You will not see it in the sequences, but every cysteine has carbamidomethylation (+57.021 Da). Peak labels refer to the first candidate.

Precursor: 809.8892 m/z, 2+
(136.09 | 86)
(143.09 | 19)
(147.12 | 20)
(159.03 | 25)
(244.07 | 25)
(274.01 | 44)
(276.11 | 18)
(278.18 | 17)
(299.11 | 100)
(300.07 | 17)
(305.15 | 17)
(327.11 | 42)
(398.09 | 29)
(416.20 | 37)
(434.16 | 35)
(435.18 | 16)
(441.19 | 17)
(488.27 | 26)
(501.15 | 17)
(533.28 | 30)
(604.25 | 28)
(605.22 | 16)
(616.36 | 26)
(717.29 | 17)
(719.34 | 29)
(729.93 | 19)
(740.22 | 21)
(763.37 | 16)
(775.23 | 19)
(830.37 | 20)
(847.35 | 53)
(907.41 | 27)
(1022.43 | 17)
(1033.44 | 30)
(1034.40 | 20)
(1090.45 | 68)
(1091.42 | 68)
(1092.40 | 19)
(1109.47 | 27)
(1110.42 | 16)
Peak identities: 143.09 (b2), 147.12 (y1), 159.03 (Imm-W), 244.07 (b3), 305.15 (y3), 398.09 (b5-H2O), 416.20 (b5), 434.16 (y4), 501.15 (a6), 533.28 (y5), 604.25 (y6), 719.34 (y7), 729.93 (y14-H2O++), 830.37 (y8-NH3), 847.35 (y8), 1033.44 (y9), 1034.40 (y9 isotope), 1090.45 (y10)
Hits:
  AATGDLGWQDAVESAK | near certain, 99%
Modified residues: none; Theoretical neutral mass: 1617.7635 Da; Explained intensity: 44%; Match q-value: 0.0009; Protein: Arginine biosynthesis bifunctional protein ArgJ (argJ, Q11AB4); Residues: 84-99; Precursor neutral mass: 1617.764 Da; Termini: one end was not made by the enzyme; Order not fixed by the main ion series: G4-D5, S14-A15

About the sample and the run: The sample comes from Trichodesmium erythraeum IMS101. enzyme=trypsin. The instrument was Orbitrap Fusion. The fragment scans are low resolution (about ±0.5 m/z).